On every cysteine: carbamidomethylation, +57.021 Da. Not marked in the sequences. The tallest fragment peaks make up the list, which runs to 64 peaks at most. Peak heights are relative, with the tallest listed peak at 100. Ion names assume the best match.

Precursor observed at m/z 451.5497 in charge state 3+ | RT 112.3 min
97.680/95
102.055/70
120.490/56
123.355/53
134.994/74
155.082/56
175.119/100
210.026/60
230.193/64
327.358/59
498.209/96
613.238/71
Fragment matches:
  175.119 y1 +R
  498.209 y3 +CY
  613.238 y4 +D
  155.082 b2 +GP
  102.055 immonium E
Match: GPIVMELDCYR
Estimated confidence: 90%
Other possibilities: -
Modifications: only the fixed ones; Chemical formula: C58H93N15O18S2; Calculated mass: 1351.6264 Da; Precursor error: +0.6 ppm; Explained intensity: 46%; Bond coverage: 4 of 10; Observed mass: 1351.627 Da; Residues the ladder does not order: G1-P2, I3-L7, C9-Y10

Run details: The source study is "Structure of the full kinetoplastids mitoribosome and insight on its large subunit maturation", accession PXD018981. Organisms in this study: Leishmania tarentolae and Trypanosoma cruzi cruzi. Proteins precipitated in cold ammonium acetate/methanol, digested with trypsin, analysed by nanoLC-MS/MS on a Q Exactive Plus with EASY-nanoLC 1000, label-free. Digestion protease: trypsin.